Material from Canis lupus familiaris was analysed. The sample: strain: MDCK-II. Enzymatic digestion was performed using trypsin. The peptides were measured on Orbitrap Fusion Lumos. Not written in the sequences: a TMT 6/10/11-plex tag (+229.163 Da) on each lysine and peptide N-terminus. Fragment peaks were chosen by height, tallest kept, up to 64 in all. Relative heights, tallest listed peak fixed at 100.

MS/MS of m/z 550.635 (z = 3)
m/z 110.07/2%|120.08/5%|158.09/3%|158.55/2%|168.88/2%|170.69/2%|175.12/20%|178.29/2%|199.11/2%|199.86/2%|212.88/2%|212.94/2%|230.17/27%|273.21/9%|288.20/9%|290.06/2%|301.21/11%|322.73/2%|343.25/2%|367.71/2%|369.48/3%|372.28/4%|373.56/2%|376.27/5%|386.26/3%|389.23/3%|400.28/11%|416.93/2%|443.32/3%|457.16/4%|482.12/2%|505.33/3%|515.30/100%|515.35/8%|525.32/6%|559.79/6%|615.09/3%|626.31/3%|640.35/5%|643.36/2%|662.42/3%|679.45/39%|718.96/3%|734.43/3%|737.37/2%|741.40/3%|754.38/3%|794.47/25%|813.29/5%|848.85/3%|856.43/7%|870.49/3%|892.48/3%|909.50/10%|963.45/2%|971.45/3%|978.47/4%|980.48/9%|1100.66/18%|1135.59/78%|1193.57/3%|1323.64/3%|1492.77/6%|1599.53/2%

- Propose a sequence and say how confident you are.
  AVDPEDDFKR
Probability correct: 99%

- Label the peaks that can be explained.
  515.30 b3
1135.59 y7
679.45 y3
230.17 tag ion
794.47 y4
175.12 y1
301.21 b1
400.28 b2
909.50 y5
273.21 a1
515.35 y2-NH3
856.43 b6
120.08 F immonium
457.16 DPED internal
372.28 a2
505.33 FK internal
158.09 y1-NH3
971.45 b7
741.40 b5
662.42 y3-NH3
892.48 y5-NH3
389.23 y4-NH3^2